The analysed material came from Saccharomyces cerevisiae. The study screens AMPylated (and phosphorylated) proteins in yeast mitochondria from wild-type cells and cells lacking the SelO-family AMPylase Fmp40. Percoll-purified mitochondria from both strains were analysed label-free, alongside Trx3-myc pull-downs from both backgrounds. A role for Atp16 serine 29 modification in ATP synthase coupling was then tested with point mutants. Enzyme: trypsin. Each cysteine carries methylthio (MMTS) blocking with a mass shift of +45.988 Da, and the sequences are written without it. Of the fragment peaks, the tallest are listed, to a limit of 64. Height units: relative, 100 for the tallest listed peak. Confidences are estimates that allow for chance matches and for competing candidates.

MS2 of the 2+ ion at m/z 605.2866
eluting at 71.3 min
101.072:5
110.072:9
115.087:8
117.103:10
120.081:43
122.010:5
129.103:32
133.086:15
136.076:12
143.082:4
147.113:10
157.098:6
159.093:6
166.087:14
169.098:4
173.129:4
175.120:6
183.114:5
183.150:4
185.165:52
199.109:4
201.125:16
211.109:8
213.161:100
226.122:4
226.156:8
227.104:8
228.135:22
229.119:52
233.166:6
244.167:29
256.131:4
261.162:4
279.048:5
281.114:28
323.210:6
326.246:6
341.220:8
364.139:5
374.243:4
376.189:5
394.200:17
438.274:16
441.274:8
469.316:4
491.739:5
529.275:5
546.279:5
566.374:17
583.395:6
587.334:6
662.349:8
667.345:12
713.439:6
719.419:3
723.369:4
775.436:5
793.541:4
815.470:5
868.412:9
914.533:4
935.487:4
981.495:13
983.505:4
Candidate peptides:
1) GVCEIFGVDPK (prob. 99%)
PTMs: only the fixed ones
Formula: C53H84N12O16S2
Theoretical neutral mass: 1208.5570 Da
Bonds covered: 5 of 10
Protein: Serine palmitoyltransferase 2 (LCB2, P40970)
Residues: 345-355
Measured neutral mass: 1208.559 Da
Fragment matches:
120.081: imm(F)
129.103: a2
147.113: y1
157.098: b2
226.156: y2-H2O
244.167: y2
662.349: y6
775.436: y7
Likely also present: VQLCTLMNIK, 2+, precursor 604.81. Ions: b2 228.135, b3 341.220, y3 374.243, y6 719.419, y7 868.412, y8 981.495